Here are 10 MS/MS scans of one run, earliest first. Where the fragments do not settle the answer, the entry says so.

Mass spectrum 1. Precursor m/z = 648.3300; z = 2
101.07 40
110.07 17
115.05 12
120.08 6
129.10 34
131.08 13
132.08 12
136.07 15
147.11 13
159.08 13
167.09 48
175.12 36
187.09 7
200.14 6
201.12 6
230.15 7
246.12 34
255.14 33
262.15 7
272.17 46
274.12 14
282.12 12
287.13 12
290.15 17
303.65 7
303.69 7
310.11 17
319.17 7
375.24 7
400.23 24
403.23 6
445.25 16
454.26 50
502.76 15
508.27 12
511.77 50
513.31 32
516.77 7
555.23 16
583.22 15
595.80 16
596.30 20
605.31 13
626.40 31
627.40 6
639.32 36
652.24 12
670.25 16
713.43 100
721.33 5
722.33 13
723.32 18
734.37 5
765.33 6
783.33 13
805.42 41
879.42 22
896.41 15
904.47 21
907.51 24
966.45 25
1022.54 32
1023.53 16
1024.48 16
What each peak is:
ion	m/z
y1 +R	175.12
y2 +P	272.17
y3 +Q	400.23
y4 +I	513.31
y5 +I	626.40
y6 +S	713.43
y7 +H[+57.0215]	907.51
y7²⁺	454.26
y8 +D	1022.54
y8²⁺	511.77
b2 +SW	274.12
b4 +DH[+57.0215]	583.22
b5 +S	670.25
b6 +I	783.33
b8 +IQ	1024.48
y2-NH3	255.14
y7-H2O²⁺	445.25
y8-H2O²⁺	502.76
y9-H2O²⁺	595.80
y9-NH3²⁺	596.30
b5-H2O	652.24
b6-H2O	765.33
a2	246.12
a4	555.23
precursor-H2O²⁺	639.32
internal SI	201.12
internal H[+57.0215]S	282.12
internal DH[+57.0215]	310.11
imm. Q	101.07
imm. H	110.07
Likeliest peptide: SWDH[+57.0215]SIIQPR
Reliability: possible
Next best: SWDH[+57.0215]SILQPR - unlikely
Leucine and isoleucine cannot be told apart here.
Neutral mass: 1294.645 Da

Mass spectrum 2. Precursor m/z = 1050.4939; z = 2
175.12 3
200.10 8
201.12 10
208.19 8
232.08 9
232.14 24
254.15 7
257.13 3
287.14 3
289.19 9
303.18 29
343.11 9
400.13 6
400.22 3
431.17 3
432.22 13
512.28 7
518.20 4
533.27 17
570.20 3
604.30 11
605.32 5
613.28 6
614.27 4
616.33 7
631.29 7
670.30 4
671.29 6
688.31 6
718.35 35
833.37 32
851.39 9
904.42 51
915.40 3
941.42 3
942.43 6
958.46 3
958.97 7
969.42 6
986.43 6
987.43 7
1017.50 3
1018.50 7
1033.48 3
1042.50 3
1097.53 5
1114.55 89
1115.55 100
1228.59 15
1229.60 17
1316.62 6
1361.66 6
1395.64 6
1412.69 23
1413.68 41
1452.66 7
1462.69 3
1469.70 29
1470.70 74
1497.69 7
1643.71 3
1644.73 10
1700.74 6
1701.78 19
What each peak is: nothing assigned
Likeliest peptide: unassigned
Neutral mass: 2098.973 Da

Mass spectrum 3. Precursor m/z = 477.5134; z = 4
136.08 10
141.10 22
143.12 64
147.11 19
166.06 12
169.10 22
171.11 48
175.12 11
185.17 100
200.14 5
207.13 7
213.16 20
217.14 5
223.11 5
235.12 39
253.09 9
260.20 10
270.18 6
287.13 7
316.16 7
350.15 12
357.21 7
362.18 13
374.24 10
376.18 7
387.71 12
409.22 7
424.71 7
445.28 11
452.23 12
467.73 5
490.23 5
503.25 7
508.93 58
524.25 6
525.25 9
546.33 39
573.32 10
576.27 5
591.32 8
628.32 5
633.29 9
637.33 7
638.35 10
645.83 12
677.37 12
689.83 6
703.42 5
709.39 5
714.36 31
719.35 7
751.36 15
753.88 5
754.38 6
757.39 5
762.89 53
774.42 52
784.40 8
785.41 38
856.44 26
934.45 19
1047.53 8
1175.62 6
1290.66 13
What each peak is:
ion	m/z
y1 +K	147.11
y2 +L	260.20
y3 +N	374.24
y4 +A	445.28
y5 +T	546.33
y6 +M	677.37
y7 +P	774.42
y7²⁺	387.71
y8 +C[+57.0215]	934.45
y8²⁺	467.73
y11 +D[+14.0157]KV	1290.66
y11²⁺	645.83
y12²⁺ +H	714.36
y13²⁺ +P	762.89
y13³⁺	508.93
b2 +LV	213.16
y3-NH3	357.21
y7-NH3	757.39
y13-H2O²⁺	753.88
y13-NH3²⁺	754.38
a2	185.17
internal VA-CO	143.12
internal VA	171.11
internal PH-CO	207.13
internal PH	235.12
internal VAV	270.18
internal TAN	287.13
internal PHD[+14.0157]KV	591.32
internal PMTANL	628.32
internal PHD[+14.0157]KVC[+57.0215]	751.36
Likeliest peptide: LVAVPHD[+14.0157]KVC[+57.0215]PMTANLK
Reliability: likely
Next best: LVAVPHDK[+14.0157]VC[+57.0215]PMTANLK - unlikely
The doubt is over which residue is modified.
Neutral mass: 1906.024 Da

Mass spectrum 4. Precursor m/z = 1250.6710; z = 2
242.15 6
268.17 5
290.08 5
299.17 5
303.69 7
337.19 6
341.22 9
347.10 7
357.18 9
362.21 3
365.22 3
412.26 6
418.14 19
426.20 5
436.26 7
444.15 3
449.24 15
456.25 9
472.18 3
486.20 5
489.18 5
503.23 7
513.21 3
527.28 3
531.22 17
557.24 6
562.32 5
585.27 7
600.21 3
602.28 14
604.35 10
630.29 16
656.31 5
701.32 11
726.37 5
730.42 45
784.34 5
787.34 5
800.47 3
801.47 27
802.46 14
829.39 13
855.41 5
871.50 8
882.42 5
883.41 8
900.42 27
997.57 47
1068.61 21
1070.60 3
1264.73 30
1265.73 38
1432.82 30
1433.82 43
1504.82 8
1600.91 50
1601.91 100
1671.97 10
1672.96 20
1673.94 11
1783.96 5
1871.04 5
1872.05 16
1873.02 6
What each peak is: nothing assigned
Likeliest peptide: unidentified
Neutral mass: 2499.327 Da

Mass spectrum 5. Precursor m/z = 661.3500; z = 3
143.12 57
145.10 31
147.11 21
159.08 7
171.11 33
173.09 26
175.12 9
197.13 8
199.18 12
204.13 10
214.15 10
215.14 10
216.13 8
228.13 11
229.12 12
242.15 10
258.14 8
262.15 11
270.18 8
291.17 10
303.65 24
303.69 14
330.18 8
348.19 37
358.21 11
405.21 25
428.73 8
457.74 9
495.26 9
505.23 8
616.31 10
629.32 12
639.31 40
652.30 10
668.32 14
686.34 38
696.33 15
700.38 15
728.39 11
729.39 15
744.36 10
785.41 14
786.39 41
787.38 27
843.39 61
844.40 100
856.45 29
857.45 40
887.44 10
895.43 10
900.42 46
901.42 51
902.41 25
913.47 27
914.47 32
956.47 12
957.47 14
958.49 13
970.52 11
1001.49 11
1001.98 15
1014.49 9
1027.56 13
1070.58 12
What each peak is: nothing assigned
Likeliest peptide: none found
Neutral mass: 1981.028 Da

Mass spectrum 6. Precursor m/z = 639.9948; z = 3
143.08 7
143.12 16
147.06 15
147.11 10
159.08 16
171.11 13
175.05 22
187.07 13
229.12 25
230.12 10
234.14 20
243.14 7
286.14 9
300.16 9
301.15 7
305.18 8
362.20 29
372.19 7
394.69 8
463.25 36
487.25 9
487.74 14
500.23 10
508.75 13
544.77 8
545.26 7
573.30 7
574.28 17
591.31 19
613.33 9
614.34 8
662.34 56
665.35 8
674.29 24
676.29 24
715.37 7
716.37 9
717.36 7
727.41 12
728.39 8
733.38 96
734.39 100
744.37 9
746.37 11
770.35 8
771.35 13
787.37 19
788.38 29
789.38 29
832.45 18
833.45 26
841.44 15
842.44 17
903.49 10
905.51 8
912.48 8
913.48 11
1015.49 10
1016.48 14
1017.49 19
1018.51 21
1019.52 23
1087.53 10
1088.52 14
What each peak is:
ion	m/z
y1 +K	147.11
y2 +S	234.14
y3 +A	305.18
y4 +G	362.20
y5 +T	463.25
y6 +Q	591.31
y7 +A	662.34
y8 +A	733.38
y9 +V	832.45
y10 +A	903.49
y11 +D	1018.51
b5	674.29
b6 +L	787.37
b8 +ID	1015.49
y6-H2O	573.30
y6-NH3	574.28
y8-H2O	715.37
b6-NH3	770.35
internal DAV	286.14
internal IDA	300.16
internal AQT	301.15
y11 iso1	1019.52
Likeliest peptide: MNK[+43.0058]QELIDAVAAQTGASK
Reliability: likely
Next best: [+43.0058]-MNKQELIDAVAAQTGASK - unlikely
The doubt is over which residue is modified.
Neutral mass: 1916.963 Da

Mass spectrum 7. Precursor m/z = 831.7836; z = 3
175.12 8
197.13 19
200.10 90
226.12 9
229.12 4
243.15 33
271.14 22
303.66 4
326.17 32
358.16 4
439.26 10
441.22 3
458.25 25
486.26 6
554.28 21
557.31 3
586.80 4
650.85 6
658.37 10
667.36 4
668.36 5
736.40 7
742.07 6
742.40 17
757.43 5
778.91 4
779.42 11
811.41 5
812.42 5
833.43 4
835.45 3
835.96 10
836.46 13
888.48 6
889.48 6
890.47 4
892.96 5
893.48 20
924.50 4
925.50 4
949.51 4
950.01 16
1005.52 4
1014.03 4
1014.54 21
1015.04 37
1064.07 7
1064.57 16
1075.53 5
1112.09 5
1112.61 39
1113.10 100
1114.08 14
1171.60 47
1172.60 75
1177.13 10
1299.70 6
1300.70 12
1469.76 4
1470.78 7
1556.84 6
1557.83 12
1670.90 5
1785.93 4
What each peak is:
ion	m/z
y1 +R	175.12
y3 +PW	458.25
y4 +V	557.31
y5 +T	658.37
y6 +V	757.43
y7 +M	888.48
y10 +PGE	1171.60
y11 +K	1299.70
y13 +GL	1469.76
y14 +S	1556.84
y14²⁺	778.91
y15²⁺ +I	835.45
y17²⁺ +VD[+14.0157]	949.51
y18²⁺ +E	1014.03
y20²⁺ +PV	1112.09
b3 +AAG	200.10
b4 +A	271.14
y3-NH3	441.22
y18-NH3²⁺	1005.52
a4	243.15
internal GAP	226.12
internal PVE	326.17
internal EVD[+14.0157]	358.16
internal PVEVD[+14.0157]	554.28
y7 iso1	889.48
Likeliest peptide: AAGAPVEVD[+14.0157]ISGLKPGEMVTVPWR
Reliability: possible
Next best: AAGAPVE[+14.0157]VDISGLKPGEMVTVPWR - unlikely
The doubt is over which residue is modified.
Neutral mass: 2492.329 Da

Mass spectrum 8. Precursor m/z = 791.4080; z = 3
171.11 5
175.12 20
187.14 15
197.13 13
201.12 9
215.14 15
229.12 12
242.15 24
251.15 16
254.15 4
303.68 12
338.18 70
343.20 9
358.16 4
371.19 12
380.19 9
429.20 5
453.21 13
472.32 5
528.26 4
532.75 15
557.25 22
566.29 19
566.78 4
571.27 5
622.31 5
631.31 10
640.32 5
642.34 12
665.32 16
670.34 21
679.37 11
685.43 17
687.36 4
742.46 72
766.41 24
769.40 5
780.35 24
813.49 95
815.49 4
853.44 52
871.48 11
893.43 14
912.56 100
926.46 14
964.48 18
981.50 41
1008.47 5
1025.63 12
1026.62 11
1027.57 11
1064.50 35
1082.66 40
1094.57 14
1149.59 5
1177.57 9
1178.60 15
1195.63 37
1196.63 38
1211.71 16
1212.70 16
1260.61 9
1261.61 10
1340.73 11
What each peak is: nothing assigned
Likeliest peptide: none found
Neutral mass: 2371.202 Da

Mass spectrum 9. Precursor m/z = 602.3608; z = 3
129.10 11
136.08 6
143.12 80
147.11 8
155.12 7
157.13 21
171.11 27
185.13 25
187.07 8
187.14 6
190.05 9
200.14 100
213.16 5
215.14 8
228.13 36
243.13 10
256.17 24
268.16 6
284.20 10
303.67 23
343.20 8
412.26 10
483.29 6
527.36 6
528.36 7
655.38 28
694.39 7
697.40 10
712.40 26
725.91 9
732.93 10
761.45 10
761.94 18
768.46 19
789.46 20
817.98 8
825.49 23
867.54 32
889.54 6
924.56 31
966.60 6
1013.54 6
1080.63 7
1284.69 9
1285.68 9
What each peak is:
ion	m/z
y1 +K	147.11
y6	655.38
y7 +L	768.46
y8 +V	867.54
y9 +V	966.60
y13²⁺	697.40
y14²⁺ +A	732.93
y15²⁺ +L	789.46
b2 +[+57.0215]-AV	228.13
b4 +LA	412.26
b5 +A	483.29
y1-H2O	129.10
a2	200.14
internal LAA	256.17
internal VLA	284.20
Likeliest peptide: [+57.0215]-AVLAALENVVLGSVHKK
Reliability: possible
Next best: AVLAALENVVLGSVH[+57.0215]KK - unlikely; AVLAALE[+57.0215]NVVLGSVHKK - unlikely
The doubt is over which residue is modified.
Neutral mass: 1804.061 Da

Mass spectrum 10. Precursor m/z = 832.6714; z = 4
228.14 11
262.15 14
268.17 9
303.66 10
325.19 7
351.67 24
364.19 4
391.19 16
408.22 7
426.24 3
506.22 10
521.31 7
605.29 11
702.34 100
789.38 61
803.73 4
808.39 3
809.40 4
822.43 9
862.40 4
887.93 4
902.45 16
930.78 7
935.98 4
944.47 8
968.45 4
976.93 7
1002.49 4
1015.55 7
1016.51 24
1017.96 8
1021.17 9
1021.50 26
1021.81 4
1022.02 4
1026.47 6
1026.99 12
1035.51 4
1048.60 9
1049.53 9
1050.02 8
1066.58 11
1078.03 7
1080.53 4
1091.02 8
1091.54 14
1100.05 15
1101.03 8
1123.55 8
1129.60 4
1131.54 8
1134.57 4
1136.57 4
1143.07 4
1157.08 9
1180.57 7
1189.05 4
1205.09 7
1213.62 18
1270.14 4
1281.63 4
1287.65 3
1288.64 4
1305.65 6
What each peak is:
ion	m/z
y2 +SR	262.15
y3 +E	391.19
y4 +D	506.22
y5 +V	605.29
y6 +P	702.34
y6²⁺	351.67
y7 +S	789.38
y8 +L	902.45
y9 +N	1016.51
y10 +L	1129.60
y12 +GT	1287.65
y18²⁺	976.93
y19²⁺ +V	1026.47
y21²⁺ +PL	1131.54
b3 +GPL	268.17
b4 +G	325.19
b5 +T	426.24
b11	1066.58
y19-NH3²⁺	1017.96
b5-H2O	408.22
b6-H2O	521.31
b9-NH3	822.43
internal IN	228.14
Likeliest peptide: GPLGTITQAINPLVNVANNDGTLNLSPVDESR with a potassium ion in place of a proton (+37.956 Da) (unlocalised)
Reliability: probable
Next best: none in contention
Neutral mass: 3326.656 Da

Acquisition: The specimen is from Burkholderia sp. H5.7(2011). Sample details: strain: SRS-46; genome: SAMN08567954; material: cells; treatment: uranyl nitrate; dose: 1000 µM uranium; time: 1 day; medium: 4 M medium with 0.04% yeast extract. The protease used was trypsin. Spectra from Q Exactive.